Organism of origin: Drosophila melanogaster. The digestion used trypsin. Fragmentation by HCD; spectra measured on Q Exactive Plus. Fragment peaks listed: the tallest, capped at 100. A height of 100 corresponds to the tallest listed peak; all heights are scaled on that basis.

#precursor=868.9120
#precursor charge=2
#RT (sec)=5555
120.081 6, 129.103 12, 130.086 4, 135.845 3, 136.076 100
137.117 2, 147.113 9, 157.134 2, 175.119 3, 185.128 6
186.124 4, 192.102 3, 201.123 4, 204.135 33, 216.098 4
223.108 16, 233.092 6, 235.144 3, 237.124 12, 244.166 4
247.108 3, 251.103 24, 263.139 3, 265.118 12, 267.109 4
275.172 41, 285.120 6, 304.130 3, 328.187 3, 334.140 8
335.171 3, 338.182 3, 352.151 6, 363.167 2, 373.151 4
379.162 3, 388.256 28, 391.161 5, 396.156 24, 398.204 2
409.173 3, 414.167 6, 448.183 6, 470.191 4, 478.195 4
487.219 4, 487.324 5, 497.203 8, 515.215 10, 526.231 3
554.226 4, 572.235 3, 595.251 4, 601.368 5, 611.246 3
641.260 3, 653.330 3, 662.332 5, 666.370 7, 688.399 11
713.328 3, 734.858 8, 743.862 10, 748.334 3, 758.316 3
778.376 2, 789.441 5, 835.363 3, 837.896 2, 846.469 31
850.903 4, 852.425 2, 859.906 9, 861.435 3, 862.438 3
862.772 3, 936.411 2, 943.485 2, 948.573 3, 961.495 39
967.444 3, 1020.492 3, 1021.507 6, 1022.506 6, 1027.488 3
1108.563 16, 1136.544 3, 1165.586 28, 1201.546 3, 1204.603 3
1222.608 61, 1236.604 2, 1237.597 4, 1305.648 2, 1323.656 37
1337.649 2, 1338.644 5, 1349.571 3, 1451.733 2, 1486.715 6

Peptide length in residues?
Number of residues: 17.

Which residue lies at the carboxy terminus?
K, that is, lysine.

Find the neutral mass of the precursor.
1735.809 Da [(m/z − 1.00728) × 2].

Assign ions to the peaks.
147.113 is y1, 204.135 is y2, 275.172 is y3, 388.256 is y4, 487.324 is y5, 601.368 is y6, 688.399 is y7, 789.441 is y8, 846.469 is y9, 961.495 is y10, 1108.563 is y11, 1165.586 is y12, 1222.608 is y13, 1323.656 is y14, 662.332 is y14(2+), 1486.715 is y15, 743.862 is y15(2+), 251.103 is b2, 414.167 is b3, 515.215 is b4, 572.235 is b5, 1349.571 is b13, 129.103 is y1-18, 130.086 is y1-17, 186.124 is y2-18, 943.485 is y10-18, 1204.603 is y13-18, 1305.648 is y14-18, 653.330 is y14-18(2+), 734.858 is y15-18(2+), 778.376 is y16-18(2+), 233.092 is b2-18, 396.156 is b3-18, 497.203 is b4-18, 554.226 is b5-18, 611.246 is b6-18, 758.316 is b7-18, 223.108 is a2, 487.219 is a4, 859.906 is precursor-18(2+), 157.134 is LA-28 internal, 185.128 is LA internal, 216.098 is TGG internal, 237.124 is YT-28 internal, 247.108 is YT-18 internal, 265.118 is YT internal, 334.140 is SYT-18 internal, 352.151 is SYT internal, 363.167 is TGGF internal, 379.162 is YTGG internal, 409.173 is SYTG internal, 120.081 is imm(F), 136.076 is imm(Y)

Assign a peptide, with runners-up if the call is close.
YSYTGGFDGTSNVLAGK, probability 99%

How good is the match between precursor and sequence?
The theoretical m/z is 868.9099, which gives an error of +2.4 ppm.